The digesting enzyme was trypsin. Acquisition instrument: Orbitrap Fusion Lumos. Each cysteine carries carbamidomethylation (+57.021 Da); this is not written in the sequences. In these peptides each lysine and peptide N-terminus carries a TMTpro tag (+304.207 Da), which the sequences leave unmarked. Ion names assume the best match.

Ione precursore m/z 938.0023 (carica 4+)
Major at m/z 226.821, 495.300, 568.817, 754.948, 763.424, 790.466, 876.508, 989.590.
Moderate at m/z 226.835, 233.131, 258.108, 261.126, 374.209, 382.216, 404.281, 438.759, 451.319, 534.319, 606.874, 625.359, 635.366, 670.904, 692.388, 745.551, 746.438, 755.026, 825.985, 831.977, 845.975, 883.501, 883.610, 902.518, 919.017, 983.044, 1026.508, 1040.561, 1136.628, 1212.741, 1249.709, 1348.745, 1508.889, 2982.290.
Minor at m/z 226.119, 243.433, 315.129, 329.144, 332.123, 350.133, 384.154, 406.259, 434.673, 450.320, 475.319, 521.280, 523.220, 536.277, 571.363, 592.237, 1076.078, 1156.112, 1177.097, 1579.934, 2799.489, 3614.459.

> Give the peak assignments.
int(IM[+15.9949]-CO) (233.131), int(AAD) (258.108), int(IM[+15.9949]) (261.126), int(ADGA) (315.129), int(QAE) (329.144), int(FDS-H2O) (332.123), int(FDS) (350.133), int(LIM[+15.9949]) (374.209), b1 (406.259), y1 (451.319), int(IM[+15.9949]IF) (521.280), int(M[+15.9949]IFD) (523.220), b2 (534.319), y5++ (606.874), b3 (635.366), y6++ (670.904), b4 (692.388), y8-NH3++ (746.438), y8++ (754.948), b5 (763.424), y9++ (790.466), y10++ (825.985), b6 (876.508), y11++ (883.501), y12++ (919.017), y14++ (983.044), b7 (989.590), y15++ (1040.561), y16++ (1076.078), b8 (1136.628), y18++ (1177.097), y5 (1212.741), b9 (1249.709), y8 (1508.889), y9 (1579.934)

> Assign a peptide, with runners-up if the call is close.
TQTGALIM[+15.9949]IFDSADGAADAAPAQAEEKK
P(correct): 99%

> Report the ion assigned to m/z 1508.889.
Assignment for m/z 1508.889: y8, i.e. the last 8 residues (PAQAEEKK), charge 1+.